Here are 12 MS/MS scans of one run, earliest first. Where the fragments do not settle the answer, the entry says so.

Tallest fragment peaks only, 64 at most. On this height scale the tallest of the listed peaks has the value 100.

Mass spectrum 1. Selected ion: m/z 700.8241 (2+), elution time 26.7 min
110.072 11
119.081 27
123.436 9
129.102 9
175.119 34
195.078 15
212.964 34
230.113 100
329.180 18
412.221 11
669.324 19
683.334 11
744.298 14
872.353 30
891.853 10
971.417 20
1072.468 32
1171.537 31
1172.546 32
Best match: TQVTVQYM[Dioxidation]QDR
Certainty: strong, 85%
What each peak is: 175.119 y1 +R, 744.298 y5, 872.353 y6 +Q, 971.417 y7 +V, 1072.468 y8 +T, 1171.537 y9 +V, 230.113 b2 +TQ, 329.180 b3 +V, 412.221 b4-H2O, 1172.546 y9+i

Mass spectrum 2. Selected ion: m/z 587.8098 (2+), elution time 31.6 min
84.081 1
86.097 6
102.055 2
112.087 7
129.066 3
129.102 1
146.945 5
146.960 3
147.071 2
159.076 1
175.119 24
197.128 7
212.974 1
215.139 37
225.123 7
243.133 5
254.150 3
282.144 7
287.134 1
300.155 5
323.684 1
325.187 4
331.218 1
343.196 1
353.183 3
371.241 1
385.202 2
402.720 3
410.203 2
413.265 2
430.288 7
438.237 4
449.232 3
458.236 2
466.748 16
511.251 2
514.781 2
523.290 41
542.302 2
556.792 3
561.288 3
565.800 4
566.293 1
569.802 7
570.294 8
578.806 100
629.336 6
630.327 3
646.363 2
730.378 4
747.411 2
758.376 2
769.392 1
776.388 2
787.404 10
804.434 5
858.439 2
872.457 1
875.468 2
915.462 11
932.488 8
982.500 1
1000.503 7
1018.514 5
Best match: EIGAGTSEVRR
Certainty: very strong, 99%
What each peak is: 175.119 y1 +R, 331.218 y2 +R, 430.288 y3 +V, 646.363 y5 +SE, 323.684 y5(2+), 747.411 y6 +T, 804.434 y7 +G, 402.720 y7(2+), 875.468 y8 +A, 438.237 y8(2+), 932.488 y9 +G, 466.748 y9(2+), 523.290 y10(2+) +I, 243.133 b2 +EI, 300.155 b3 +G, 1000.503 b10, 413.265 y3-NH3, 542.302 y4-NH3, 629.336 y5-NH3, 730.378 y6-NH3, 787.404 y7-NH3, 858.439 y8-NH3, 915.462 y9-NH3, 458.236 y9-NH3(2+), 514.781 y10-NH3(2+), 225.123 b2-H2O, 282.144 b3-H2O, 353.183 b4-H2O, 410.203 b5-H2O, 511.251 b6-H2O, 982.500 b10-H2O, 102.055 a1, 215.139 a2, 578.806 prec-H2O(2+), 129.066 int(GA), 159.076 int(GT), 287.134 int(GAGT), 86.097 imm. L/I, 112.087 imm. R-NH3

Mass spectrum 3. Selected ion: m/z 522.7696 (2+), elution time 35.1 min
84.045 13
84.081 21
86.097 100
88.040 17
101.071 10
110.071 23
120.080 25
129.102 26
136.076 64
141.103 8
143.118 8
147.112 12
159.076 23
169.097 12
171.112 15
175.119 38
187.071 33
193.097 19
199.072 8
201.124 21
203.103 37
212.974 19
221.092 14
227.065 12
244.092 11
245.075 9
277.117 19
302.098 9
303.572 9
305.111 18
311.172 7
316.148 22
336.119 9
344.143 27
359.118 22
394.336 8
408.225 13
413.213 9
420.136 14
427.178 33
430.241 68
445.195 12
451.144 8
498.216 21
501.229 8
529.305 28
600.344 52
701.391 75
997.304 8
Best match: [Formyl]-TDVTAVPASR
Certainty: strong, 90%
What each peak is: 175.119 y1 +R, 430.241 y4 +PAS, 529.305 y5 +V, 600.344 y6 +A, 701.391 y7 +T, 245.075 b2 +[Formyl]-TD, 344.143 b3 +V, 445.195 b4 +T, 413.213 y4-NH3, 227.065 b2-H2O, 427.178 b4-H2O, 498.216 b5-H2O, 316.148 a3, 88.040 imm. D

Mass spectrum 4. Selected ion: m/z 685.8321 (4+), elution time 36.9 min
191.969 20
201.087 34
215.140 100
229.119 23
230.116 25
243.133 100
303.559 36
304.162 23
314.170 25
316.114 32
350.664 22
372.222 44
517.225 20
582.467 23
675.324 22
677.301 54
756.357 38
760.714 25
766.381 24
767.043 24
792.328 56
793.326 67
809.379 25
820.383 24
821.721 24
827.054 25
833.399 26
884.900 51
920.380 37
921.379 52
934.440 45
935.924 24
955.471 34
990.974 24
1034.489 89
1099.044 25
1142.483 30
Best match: LEAETQSLVEQHEQGQKELEEER with an M+1 precursor
Certainty: very strong, 98%
What each peak is: 304.162 y2 +ER, 675.324 y5 +LEE, 756.357 y12(2+), 820.383 y13(2+) +Q, 884.900 y14(2+) +E, 934.440 y15(2+) +V, 990.974 y16(2+) +L, 1034.489 y17(2+) +S, 766.381 y19(3+) +TQ, 809.379 y20(3+) +E, 243.133 b2 +LE, 314.170 b3 +A, 215.140 a2, 201.087 int(EA), 229.119 int(VE)

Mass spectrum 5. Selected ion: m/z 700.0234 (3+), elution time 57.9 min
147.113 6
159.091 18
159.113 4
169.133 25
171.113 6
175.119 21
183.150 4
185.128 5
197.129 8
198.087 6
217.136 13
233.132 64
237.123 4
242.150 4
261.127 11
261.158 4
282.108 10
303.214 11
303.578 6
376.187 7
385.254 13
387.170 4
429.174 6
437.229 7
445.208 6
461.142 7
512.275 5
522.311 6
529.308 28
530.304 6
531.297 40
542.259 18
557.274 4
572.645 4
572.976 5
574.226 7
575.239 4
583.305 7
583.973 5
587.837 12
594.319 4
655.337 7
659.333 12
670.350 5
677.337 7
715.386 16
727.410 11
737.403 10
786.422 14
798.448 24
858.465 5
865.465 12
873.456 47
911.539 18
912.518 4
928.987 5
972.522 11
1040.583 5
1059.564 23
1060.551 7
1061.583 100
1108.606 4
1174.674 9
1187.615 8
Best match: M[Oxidation]RWGC[Propionamide]HLPRASWSPGLR with an M+1 precursor
Certainty: weak, 45%
What each peak is: 175.119 y1 +R, 529.308 y5, 715.386 y6 +W, 873.456 y8 +AS, 437.229 y8(2+), 1108.606 y10-H2O, 159.091 imm. W

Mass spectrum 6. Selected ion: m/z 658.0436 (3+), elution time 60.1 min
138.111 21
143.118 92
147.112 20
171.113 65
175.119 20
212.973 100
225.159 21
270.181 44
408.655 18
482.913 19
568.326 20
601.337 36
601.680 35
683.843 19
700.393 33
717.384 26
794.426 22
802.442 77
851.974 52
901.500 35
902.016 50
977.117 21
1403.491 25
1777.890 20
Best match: GIVVGIKLDQGVAPLAGTNK with a sodium ion in place of a proton (+21.982 Da); the site is not settled
Certainty: weak, 40%
What each peak is: 147.112 y1 +K, 700.393 y7, 717.384 y14(2+), 802.442 y16(2+) +GI, 851.974 y17(2+) +V, 901.500 y18(2+) +V, 171.113 b2 +GI, 270.181 b3 +V, 143.118 a2

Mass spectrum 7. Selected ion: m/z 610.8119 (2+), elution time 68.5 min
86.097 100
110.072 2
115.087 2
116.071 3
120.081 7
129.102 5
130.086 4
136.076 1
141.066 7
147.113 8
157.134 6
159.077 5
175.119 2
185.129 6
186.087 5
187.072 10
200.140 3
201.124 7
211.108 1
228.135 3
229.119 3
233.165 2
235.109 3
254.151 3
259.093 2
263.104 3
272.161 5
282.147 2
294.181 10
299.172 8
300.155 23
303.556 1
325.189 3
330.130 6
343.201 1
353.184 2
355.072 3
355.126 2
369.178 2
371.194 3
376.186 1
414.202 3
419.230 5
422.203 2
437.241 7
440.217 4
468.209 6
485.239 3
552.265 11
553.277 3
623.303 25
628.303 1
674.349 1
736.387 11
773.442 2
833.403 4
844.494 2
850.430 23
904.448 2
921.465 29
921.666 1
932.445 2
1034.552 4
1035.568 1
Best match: ADIANLADE[Methyl]FK
Certainty: strong, 90%
What each peak is: 147.113 y1 +K, 294.181 y2 +F, 437.241 y3 +E[Methyl], 552.265 y4 +D, 623.303 y5 +A, 736.387 y6 +L, 850.430 y7 +N, 921.465 y8 +A, 1034.552 y9 +I, 187.072 b2 +AD, 300.155 b3 +I, 371.194 b4 +A, 485.239 b5 +N, 129.102 y1-H2O, 130.086 y1-NH3, 419.230 y3-H2O, 833.403 y7-NH3, 904.448 y8-NH3, 282.147 b3-H2O, 353.184 b4-H2O, 468.209 b5-NH3, 159.077 a2, 272.161 a3, 157.134 int(IA-CO), 185.129 int(IA), 186.087 int(AN), 200.140 int(NL-CO), 201.124 int(DI-CO), 228.135 int(NL), 229.119 int(DI), 259.093 int(DE[Methyl]), 299.172 int(IAN), 330.130 int(ADE[Methyl]), 86.097 imm. L/I, 120.081 imm. F

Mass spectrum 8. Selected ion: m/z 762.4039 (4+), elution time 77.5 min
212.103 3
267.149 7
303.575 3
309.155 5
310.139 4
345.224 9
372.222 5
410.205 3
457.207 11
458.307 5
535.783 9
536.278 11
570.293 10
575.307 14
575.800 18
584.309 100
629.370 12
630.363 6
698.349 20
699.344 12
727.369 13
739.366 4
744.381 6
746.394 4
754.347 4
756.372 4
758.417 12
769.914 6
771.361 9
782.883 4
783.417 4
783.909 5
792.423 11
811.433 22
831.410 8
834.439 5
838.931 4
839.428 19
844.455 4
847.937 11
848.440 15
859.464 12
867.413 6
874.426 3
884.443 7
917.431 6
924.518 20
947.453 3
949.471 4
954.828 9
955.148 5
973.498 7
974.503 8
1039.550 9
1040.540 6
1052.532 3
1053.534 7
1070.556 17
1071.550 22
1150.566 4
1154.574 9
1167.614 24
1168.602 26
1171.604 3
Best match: AIPPFDIQIIDDKGNIQPPNTEGNIGIR with an M+1 precursor
Certainty: weak, 50%
Alternatives: AIPPFDIQIIDDKGN[Deamidated]IQPPNTEGNIGIR, very weak, 15%; AIPPFDIQ[Deamidated]IIDDKGNIQPPNTEGNIGIR, very weak, 10%; AIPPFDIQIIDDKGNIQ[Deamidated]PPNTEGNIGIR, very weak, 10%
What each peak is, taking the likeliest candidate: 345.224 y3 +GIR, 458.307 y4 +I, 629.370 y6 +GN, 758.417 y7 +E, 859.464 y8 +T, 973.498 y9 +N, 1070.556 y10 +P, 535.783 y10(2+), 1167.614 y11 +P, 584.309 y11(2+), 1053.534 y10-NH3, 575.307 y11-H2O(2+), 575.800 y11-NH3(2+), 309.155 int(PPN), 410.205 int(PPNT), 457.207 int(PPFD), 570.293 int(PPFDI), 698.349 int(PPFDIQ), 974.503 y9+i

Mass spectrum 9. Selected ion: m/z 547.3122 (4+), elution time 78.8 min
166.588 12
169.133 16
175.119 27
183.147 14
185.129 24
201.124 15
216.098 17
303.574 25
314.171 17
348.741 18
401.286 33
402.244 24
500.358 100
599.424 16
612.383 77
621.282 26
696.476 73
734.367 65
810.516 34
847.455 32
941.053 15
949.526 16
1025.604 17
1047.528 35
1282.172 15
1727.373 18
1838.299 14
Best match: KFESEILEAISQNPVVIIR with an M+1 precursor
Certainty: very strong, 99%
What each peak is: 175.119 y1 +R, 401.286 y3 +II, 500.358 y4 +V, 599.424 y5 +V, 696.476 y6 +P, 348.741 y6(2+), 810.516 y7 +N, 1025.604 y9 +SQ, 621.282 b5, 734.367 b6 +I, 847.455 b7 +L, 1047.528 b9 +EA, 949.526 b17(2+), 185.129 int(AI), 201.124 int(IS), 216.098 int(SQ), 314.171 int(LEA)

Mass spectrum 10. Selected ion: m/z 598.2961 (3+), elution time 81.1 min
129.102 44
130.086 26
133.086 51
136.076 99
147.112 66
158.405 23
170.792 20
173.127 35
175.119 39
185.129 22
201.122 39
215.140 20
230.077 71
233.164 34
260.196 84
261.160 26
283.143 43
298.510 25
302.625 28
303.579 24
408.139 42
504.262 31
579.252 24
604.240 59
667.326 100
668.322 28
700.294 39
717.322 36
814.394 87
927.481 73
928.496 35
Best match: DNVQM[Oxidation]LFLFYEDIK with an M+2 precursor
Certainty: very strong, 99%
What each peak is: 147.112 y1 +K, 260.196 y2 +I, 504.262 y4 +ED, 667.326 y5 +Y, 814.394 y6 +F, 927.481 y7 +L, 230.077 b2 +DN, 604.240 b5 +VQM[Oxidation], 717.322 b6 +L, 129.102 y1-H2O, 130.086 y1-NH3, 700.294 b6-NH3, 233.164 int(LF-CO), 261.160 int(LF), 408.139 int(YED), 136.076 imm. Y

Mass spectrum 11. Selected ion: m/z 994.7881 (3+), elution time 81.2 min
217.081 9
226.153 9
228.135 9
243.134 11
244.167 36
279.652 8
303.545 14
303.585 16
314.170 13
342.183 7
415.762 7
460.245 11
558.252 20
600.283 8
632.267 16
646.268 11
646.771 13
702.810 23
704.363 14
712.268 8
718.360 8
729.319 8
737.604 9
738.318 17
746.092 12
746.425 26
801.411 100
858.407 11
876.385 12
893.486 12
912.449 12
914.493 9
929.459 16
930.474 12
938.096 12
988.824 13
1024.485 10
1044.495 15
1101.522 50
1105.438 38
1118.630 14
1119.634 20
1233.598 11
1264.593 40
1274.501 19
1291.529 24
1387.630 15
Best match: VNATM[Oxidation]EDVNDWLAELYGDQPPFSEPK with an M+1 precursor
Certainty: strong, 90%
What each peak is: 244.167 y2 +PK, 460.245 y4 +SE, 704.363 y6 +PF, 801.411 y7 +P, 929.459 y8 +Q, 1044.495 y9 +D, 1101.522 y10 +G, 1264.593 y11 +Y, 876.385 b8, 1105.438 b10 +ND, 1291.529 b11 +W, 912.449 y8-NH3, 1274.501 b11-NH3, 217.081 int(SE), 243.134 int(EL), 314.170 int(LAE), 342.183 int(PPF)

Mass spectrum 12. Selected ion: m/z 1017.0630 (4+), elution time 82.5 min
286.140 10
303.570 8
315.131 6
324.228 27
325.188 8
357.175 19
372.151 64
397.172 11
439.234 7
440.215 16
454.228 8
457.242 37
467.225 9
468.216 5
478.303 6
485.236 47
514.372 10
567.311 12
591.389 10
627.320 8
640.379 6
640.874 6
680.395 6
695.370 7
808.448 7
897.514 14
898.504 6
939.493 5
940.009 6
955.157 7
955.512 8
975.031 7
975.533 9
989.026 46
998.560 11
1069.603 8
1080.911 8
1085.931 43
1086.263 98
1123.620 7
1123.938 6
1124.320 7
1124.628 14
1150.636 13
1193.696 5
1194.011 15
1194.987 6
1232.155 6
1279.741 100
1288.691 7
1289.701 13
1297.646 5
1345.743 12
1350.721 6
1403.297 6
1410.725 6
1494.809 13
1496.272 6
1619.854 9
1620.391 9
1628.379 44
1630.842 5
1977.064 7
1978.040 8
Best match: GAQDIPLIPGIGEIINTDNIIKFDHVPLATPNGDILIR with an M+2 precursor
Certainty: strong, 90%
What each peak is: 514.372 y4, 897.514 y8, 998.560 y9 +T, 1069.603 y10 +A, 1279.741 y12 +PL, 640.379 y12(2+), 1123.620 y20(2+), 1288.691 y23(2+) +NTD, 1494.809 y27(2+), 1628.379 y30(2+) +PGI, 1085.931 y30(3+), 372.151 b4, 485.236 b5 +I, 695.370 b7 +PL, 808.448 b8 +I, 1619.854 y30-NH3(2+), 467.225 b5-H2O, 468.216 b5-NH3, 457.242 a5, 286.140 int(GDI), 315.131 int(AQD), 324.228 int(IPL), 325.188 int(PGIG), 357.175 int(QDI), 454.228 int(QDIP), 478.303 int(PLIPG), 567.311 int(PGIGEI), 591.389 int(PLIPGI), 1086.263 y30(3+)+i

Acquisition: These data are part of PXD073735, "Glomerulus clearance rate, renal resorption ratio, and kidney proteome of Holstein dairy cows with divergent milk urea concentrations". The sample is from Bos taurus. Protease for the digest: trypsin. These spectra were measured on Q Exactive HF.